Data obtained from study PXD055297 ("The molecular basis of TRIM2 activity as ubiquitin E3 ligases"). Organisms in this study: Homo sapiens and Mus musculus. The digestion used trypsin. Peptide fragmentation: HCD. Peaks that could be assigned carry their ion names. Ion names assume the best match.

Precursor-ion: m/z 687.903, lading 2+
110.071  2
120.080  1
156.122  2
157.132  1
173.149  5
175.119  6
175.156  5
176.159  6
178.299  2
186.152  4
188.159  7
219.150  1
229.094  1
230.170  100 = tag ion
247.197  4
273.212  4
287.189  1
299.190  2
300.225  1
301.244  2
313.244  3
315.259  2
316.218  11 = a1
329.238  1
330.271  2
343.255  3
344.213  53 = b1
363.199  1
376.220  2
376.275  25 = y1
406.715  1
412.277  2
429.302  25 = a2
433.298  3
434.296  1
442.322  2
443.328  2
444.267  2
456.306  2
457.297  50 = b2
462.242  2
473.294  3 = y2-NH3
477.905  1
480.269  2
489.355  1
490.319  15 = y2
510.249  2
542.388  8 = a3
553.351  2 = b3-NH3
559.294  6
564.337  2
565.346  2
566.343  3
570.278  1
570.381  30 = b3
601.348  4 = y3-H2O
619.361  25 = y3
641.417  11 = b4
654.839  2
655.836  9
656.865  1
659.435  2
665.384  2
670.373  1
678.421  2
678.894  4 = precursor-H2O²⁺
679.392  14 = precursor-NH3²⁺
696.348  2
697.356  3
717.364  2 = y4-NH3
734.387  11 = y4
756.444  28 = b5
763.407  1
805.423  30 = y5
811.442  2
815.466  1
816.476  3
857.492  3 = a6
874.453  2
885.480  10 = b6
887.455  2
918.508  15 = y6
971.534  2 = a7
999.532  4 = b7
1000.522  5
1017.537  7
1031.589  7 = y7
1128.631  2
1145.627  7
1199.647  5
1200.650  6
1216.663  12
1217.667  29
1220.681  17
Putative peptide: [TMT6plex]-NLIADENK[TMT6plex] (confident, 99%)
Mods: a TMT 6/10/11-plex tag on the N-terminus and a TMT 6/10/11-plex tag on K8; Molecular formula: C54[13C]8H105N13[15N]2O19; Monoisotopic mass: 1373.7920 Da; Intensity explained: 68%; Cleavages seen: 7 of 7; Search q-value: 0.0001; Residues whose order the peaks leave open: none